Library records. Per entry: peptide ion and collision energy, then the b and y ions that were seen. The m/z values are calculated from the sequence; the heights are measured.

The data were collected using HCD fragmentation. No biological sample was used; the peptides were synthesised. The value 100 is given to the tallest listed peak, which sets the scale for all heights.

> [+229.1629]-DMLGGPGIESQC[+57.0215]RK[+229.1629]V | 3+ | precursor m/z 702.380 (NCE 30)
(345.197,68) <b1>
(475.344,17) <y2>
(476.238,30) <b2>
(503.787,62) <y6++>
(568.308,9) <y7++>
(589.322,25) <b3>
(624.850,7) <y8++>
(646.343,20) <b4>
(653.361,19) <y9++>
(703.365,100) <b5>
(730.398,14) <y11++>
(758.909,50) <y12++>
(815.451,36) <y13++>
(857.439,36) <b7>
(880.971,39) <y14++>
(970.523,14) <b8>
(1006.567,10) <y6>
(1099.566,16) <b9>
(1248.693,8) <y8>

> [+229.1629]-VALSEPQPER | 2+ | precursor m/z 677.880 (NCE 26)
(175.119,25) <y1>
(329.239,37) <b1>
(400.276,19) <b2>
(401.214,10) <y3>
(513.360,17) <b3>
(529.273,1) <y4>
(600.392,10) <b4>
(626.326,100) <y5>
(729.434,88) <b5>
(755.368,4) <y6>
(826.487,2) <b6>
(842.400,17) <y7>
(954.546,27) <b7>
(1026.521,40) <y9>
(1180.641,15) <b9>

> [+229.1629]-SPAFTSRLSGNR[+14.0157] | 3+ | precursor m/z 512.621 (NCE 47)
(189.135,96) <y1>
(303.178,2) <y2>
(317.202,69) <b1>
(358.712,5) <y6++>
(360.199,15) <y3>
(402.228,4) <y7++>
(414.255,4) <b2>
(447.231,44) <y4>
(452.752,4) <y8++>
(485.292,100) <b3>
(488.774,5) <b7++>
(526.286,5) <y9++>
(560.315,44) <y5>
(561.804,6) <y10++>
(588.832,2) <b9++>
(610.331,18) <y11++>
(617.343,3) <b10++>
(632.361,31) <b4>
(674.365,5) <b11++>
(733.408,8) <b5>
(820.440,3) <b6>

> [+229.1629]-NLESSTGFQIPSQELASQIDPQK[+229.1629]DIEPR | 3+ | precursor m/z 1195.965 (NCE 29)
(272.172,24) <y2>
(344.213,3) <b1>
(457.297,3) <b2>
(514.298,15) <y4>
(586.340,9) <b3>
(606.351,100) <y8++>
(673.372,3) <b4>
(760.404,3) <b5>
(827.952,6) <y12++>
(861.452,6) <b6>
(863.470,3) <y13++>
(918.473,9) <b7>
(920.012,3) <y14++>
(1065.541,9) <b8>
(1140.605,24) <y18++>
(1193.600,21) <b9>
(1211.695,21) <y8>
(1306.684,36) <b10>
(1326.721,9) <y9>
(1439.806,6) <y10>
(1536.798,9) <b24++>
(1654.896,3) <y12>
(1657.861,6) <b26++>

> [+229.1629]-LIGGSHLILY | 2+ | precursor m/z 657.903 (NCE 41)
(182.081,1) <y1>
(295.165,2) <y2>
(343.254,7) <b1>
(397.740,55) <b6++>
(454.282,6) <b7++>
(456.338,7) <b2>
(513.360,4) <b3>
(570.381,19) <b4>
(657.413,100) <b5>
(794.472,16) <b6>
(907.556,1) <b7>

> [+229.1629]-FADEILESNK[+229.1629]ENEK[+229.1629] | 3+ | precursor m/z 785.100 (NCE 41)
(376.276,39) <y1>
(377.239,46) <b1>
(448.276,20) <b2>
(505.318,15) <y2>
(553.335,7) <y5++>
(563.303,100) <b3>
(610.356,6) <y6++>
(619.361,26) <y3>
(653.872,15) <y7++>
(692.345,85) <b4>
(718.393,7) <y8++>
(748.404,20) <y4>
(774.935,6) <y9++>
(803.448,4) <b10++>
(805.429,45) <b5>
(831.477,3) <y10++>
(867.969,3) <b11++>
(895.999,7) <y11++>
(918.513,21) <b6>
(924.991,4) <b12++>
(953.512,3) <y12++>
(989.031,4) <y13++>
(989.512,5) <b13++>
(1047.556,17) <b7>
(1105.662,4) <y5>
(1134.588,7) <b8>
(1219.705,3) <y6>
(1248.631,4) <b9>
(1306.737,6) <y7>
(1435.779,4) <y8>
(1548.863,3) <y9>

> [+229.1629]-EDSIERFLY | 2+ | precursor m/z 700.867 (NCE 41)
(182.081,17) <y1>
(295.165,11) <y2>
(359.213,35) <b1>
(474.240,72) <b2>
(480.253,64) <b6++>
(553.788,10) <b7++>
(561.272,98) <b3>
(598.335,40) <y4>
(610.330,10) <b8++>
(674.356,89) <b4>
(727.377,9) <y5>
(803.398,67) <b5>
(840.461,9) <y6>
(927.493,100) <y7>
(1042.520,27) <y8>

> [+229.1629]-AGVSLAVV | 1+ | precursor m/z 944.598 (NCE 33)
(301.207,17) <b1>
(358.229,24) <b2>
(457.297,47) <b3>
(544.329,62) <b4>
(657.413,61) <b5>
(728.450,100) <b6>
(827.519,43) <b7>

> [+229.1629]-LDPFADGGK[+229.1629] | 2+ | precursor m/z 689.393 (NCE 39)
(343.254,20) <b1>
(376.276,7) <y1>
(433.297,5) <y2>
(458.281,100) <b2>
(460.756,1) <y7++>
(490.319,44) <y3>
(555.334,2) <b3>
(605.346,10) <y4>
(676.383,9) <y5>
(702.402,3) <b4>
(773.440,2) <b5>
(823.451,3) <y6>
(888.466,8) <b6>
(920.504,32) <y7>
(1035.531,4) <y8>

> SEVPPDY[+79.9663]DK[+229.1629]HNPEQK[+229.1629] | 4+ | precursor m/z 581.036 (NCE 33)
(217.082,69) <b2>
(316.150,5) <b3>
(365.718,14) <y4++>
(376.276,17) <y1>
(422.740,4) <y5++>
(491.269,4) <y6++>
(504.334,25) <y2>
(604.629,7) <y10+++>
(636.980,51) <y11+++>
(669.331,100) <y12+++>
(669.898,8) <y7++>
(730.430,46) <y4>
(844.473,7) <y5>
(954.966,9) <y11++>

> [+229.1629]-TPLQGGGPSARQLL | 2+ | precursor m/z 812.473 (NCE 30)
(245.186,2) <y2>
(331.218,90) <b1>
(373.245,1) <y3>
(529.346,3) <y4>
(541.355,9) <b3>
(542.299,2) <y11++>
(600.383,2) <y5>
(626.354,21) <b11++>
(647.367,27) <y13++>
(669.413,15) <b4>
(690.383,10) <b12++>
(726.435,5) <b5>
(746.925,23) <b13++>
(783.456,5) <b6>
(784.468,7) <y7>
(840.478,9) <b7>
(841.489,6) <y8>
(898.510,6) <y9>
(955.532,23) <y10>
(1024.562,4) <b9>
(1083.591,13) <y11>
(1095.600,5) <b10>
(1196.675,4) <y12>
(1251.701,1) <b11>
(1293.727,100) <y13>

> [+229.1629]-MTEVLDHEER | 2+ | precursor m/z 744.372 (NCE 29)
(175.119,20) <y1>
(304.162,31) <y2>
(361.211,14) <b1>
(433.204,3) <y3>
(462.258,4) <b2>
(528.273,4) <b7++>
(570.263,100) <y4>
(591.301,12) <b3>
(592.795,5) <b8++>
(657.316,7) <b9++>
(685.290,4) <y5>
(690.369,8) <b4>
(798.374,3) <y6>
(803.453,5) <b5>
(897.442,7) <y7>
(918.480,83) <b6>
(1026.485,3) <y8>
(1055.539,3) <b7>
(1127.533,9) <y9>
(1184.582,13) <b8>
(1313.625,9) <b9>

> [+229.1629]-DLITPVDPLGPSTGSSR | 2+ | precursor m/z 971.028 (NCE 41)
(175.119,10) <y1>
(262.151,3) <y2>
(345.197,93) <b1>
(349.183,1) <y3>
(406.204,5) <y4>
(458.281,69) <b2>
(507.252,3) <y5>
(571.365,36) <b3>
(594.284,1) <y6>
(672.413,18) <b4>
(691.337,5) <y7>
(748.358,8) <y8>
(861.442,2) <y9>
(868.534,1) <b6>
(958.495,100) <y10>
(983.561,7) <b7>
(1073.522,1) <y11>
(1269.643,4) <y13>
(1370.691,1) <y14>

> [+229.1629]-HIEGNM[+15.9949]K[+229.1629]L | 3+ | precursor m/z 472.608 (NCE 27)
(132.102,15) <y1>
(240.660,10) <b2++>
(305.182,72) <b3++>
(318.701,15) <y3++>
(333.692,22) <b4++>
(367.229,73) <b1>
(375.723,13) <y4++>
(390.714,81) <b5++>
(464.231,66) <b6++>
(480.313,48) <b2>
(489.360,100) <y2>
(609.356,45) <b3>
(636.395,21) <y3>
(642.860,13) <b7++>
(666.377,24) <b4>
(780.420,21) <b5>